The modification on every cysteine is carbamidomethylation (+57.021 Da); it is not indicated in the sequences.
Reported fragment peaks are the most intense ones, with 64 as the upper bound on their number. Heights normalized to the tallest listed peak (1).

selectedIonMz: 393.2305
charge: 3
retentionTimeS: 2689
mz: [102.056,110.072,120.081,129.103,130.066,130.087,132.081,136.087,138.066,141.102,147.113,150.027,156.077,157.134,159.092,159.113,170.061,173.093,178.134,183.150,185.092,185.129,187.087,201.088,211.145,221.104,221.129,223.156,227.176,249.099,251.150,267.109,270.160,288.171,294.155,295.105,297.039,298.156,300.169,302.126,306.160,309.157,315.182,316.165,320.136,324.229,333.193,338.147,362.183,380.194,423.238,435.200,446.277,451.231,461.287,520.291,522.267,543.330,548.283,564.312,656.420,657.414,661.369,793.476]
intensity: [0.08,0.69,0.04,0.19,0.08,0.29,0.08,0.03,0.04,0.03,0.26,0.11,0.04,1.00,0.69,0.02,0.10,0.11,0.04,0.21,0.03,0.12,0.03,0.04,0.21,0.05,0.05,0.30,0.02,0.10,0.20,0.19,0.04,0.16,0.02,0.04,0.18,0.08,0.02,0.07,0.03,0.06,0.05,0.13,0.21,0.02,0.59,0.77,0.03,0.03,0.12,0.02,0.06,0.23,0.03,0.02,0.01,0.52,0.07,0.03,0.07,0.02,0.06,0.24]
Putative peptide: AIAEHIPIWK
Assignment confidence: 99%
Modifications: none | Explained intensity: 81% | Bond coverage: 7 of 9 | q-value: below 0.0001 | From protein: Pyruvate:ferredoxin (Flavodoxin) oxidoreductase (HMPREF9195_00206, A0AA87NRN2) | Measured neutral mass: 1176.670 Da | Residues whose order the peaks leave open: A1-I2, A3-E4
Peak labels:
- immonium E, 102.056
- immonium H, 110.072
- y1-H2O+, 129.103
- y1-NH3+, 130.087
- y1+, 147.113
- a2+, 157.134
- immonium W, 159.092
- internal AE-CO, 173.093
- internal IP-CO, 183.150
- b2+, 185.129
- internal AE, 201.088
- internal IP, 211.145
- internal HI-CO, 223.156
- internal EH-H2O, 249.099
- internal HI, 251.150
- internal EH, 267.109
- internal IW, 300.169
- y2-H2O+, 315.182
- y2-NH3+, 316.165
- internal AEH-H2O, 320.136
- internal IPI, 324.229
- y2+, 333.193
- internal AEH, 338.147
- internal EHI-H2O, 362.183
- internal EHI, 380.194
- y3+, 446.277
- internal IAEH, 451.231
- internal HIPI, 461.287
- b5+, 522.267
- y4+, 543.330
- y5+, 656.420
- y6+, 793.476

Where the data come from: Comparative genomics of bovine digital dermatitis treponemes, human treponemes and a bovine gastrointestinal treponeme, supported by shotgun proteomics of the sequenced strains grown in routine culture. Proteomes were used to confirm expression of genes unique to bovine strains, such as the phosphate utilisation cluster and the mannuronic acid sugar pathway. Experimental condition: material: cell pellet. For digestion, trypsin was used. The mass spectrometer was Q Exactive.